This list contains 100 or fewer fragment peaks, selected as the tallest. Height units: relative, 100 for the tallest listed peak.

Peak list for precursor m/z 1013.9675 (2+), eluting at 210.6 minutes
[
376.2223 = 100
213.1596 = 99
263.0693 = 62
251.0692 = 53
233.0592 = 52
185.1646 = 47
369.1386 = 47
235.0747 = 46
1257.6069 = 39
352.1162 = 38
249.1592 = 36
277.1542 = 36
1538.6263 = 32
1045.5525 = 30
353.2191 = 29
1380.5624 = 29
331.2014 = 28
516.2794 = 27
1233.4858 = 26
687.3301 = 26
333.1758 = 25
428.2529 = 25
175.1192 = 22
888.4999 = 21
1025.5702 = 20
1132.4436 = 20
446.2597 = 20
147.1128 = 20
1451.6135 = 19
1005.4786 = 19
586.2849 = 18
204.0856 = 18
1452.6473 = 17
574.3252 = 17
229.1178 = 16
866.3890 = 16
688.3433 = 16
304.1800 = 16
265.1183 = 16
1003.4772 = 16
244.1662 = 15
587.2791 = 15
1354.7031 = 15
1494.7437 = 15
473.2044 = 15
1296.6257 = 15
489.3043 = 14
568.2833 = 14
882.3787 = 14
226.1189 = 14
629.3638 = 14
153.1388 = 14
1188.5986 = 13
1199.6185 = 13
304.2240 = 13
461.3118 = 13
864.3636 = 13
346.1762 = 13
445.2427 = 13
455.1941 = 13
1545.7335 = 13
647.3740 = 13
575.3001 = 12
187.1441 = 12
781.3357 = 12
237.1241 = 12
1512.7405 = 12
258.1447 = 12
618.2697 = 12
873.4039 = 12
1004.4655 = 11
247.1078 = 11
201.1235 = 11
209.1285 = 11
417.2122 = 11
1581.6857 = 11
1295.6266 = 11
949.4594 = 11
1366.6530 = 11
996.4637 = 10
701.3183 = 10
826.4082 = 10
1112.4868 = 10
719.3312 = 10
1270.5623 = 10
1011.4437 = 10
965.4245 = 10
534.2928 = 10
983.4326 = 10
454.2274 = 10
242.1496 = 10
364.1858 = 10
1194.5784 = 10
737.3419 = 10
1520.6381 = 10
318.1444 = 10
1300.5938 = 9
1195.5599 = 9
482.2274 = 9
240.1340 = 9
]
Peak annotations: 251.0692 is y2, 352.1162 is y3, 1132.4436 is y10, 1233.4858 is y11, 1380.5624 is y12, 1538.6263 is y14, 213.1596 is b2, 376.2223 is b3, 489.3043 is b4, 647.3740 is b6, 1512.7405 is b14, 233.0592 is y2-H2O, 629.3638 is b6-H2O, 1494.7437 is b14-H2O, 185.1646 is a2, 461.3118 is a4, 346.1762 is internal YLS-H2O, 364.1858 is internal YLS
Match: VLYLSAFTSKDEGTYTC(+58.01)A
Estimated confidence: confident, 99%
Alternatives: none
Mods: carboxymethylation on C17; Chemical formula: C90H135N19O32S; Calculated monoisotopic mass: 2025.9241 Da; Precursor error: -1.8 ppm; Explained intensity: 31%; Cleavages seen: 9 of 17; From protein: Thy-1 membrane glycoprotein (THY1, A0A5F4WGV9); Residues: 88-105

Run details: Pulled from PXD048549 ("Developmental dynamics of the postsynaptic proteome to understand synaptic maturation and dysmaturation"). The study's record names Callithrix jacchus and Mus musculus. Sample conditions: health: normal; time: adult; extract: postsynaptic density fraction. Cleavage enzyme: trypsin. Mass spectrometer: Q Exactive HF-X. Fragmentation method: HCD.